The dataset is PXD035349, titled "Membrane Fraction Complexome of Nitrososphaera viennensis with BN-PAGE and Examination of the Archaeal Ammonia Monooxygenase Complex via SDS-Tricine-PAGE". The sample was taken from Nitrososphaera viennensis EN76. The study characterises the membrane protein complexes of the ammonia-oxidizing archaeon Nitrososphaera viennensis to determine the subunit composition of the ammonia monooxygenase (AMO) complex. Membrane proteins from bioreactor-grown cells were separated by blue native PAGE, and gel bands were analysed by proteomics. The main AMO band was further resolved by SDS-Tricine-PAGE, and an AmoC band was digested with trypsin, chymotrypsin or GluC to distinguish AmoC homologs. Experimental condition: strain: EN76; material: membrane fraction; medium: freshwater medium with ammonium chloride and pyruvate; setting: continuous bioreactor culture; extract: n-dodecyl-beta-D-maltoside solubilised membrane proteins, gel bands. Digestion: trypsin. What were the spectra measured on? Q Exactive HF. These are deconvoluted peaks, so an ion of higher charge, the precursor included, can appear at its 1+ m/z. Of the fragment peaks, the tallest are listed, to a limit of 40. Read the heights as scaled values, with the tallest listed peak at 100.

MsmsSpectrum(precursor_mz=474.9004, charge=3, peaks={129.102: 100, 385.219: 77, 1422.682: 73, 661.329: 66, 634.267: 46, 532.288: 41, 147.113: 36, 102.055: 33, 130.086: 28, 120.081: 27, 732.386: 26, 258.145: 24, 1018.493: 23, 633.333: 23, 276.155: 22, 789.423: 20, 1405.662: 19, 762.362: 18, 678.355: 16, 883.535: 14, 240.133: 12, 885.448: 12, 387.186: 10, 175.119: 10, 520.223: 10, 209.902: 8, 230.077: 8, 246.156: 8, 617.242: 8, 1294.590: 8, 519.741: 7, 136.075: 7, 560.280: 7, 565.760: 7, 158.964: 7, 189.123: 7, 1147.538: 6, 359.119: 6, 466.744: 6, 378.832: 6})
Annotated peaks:
m/z 147.11: y1
m/z 276.16: y2
m/z 520.22: y4
m/z 634.27: y5
m/z 762.36: y6
m/z 519.74: y8++
m/z 385.22: b3
m/z 532.29: b4
m/z 661.33: b5
m/z 789.42: b6
m/z 1018.49: b8
m/z 1147.54: b9
m/z 129.10: y1-H2O
m/z 130.09: y1-NH3
m/z 258.15: y2-H2O
m/z 387.19: y3-H2O
m/z 617.24: y5-NH3
m/z 885.45: b7-H2O
m/z 565.76: b9-NH3++
m/z 633.33: a5
m/z 1422.68: precursor
m/z 230.08: ND internal
m/z 359.12: NDE internal
m/z 102.06: imm E
m/z 120.08: imm F
Candidate sequences:
- RLDFEKNDEEK, confident
Molecular formula: C60H95N17O23
Precursor error: +0.5 ppm
Share of listed intensity explained: 82%
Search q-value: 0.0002
Protein match: Uncharacterized protein (NVIE_011250, A0A060HP65)
Position in protein: 110-120
Taxon: Nitrososphaera viennensis
Neutral mass: 1421.679 Da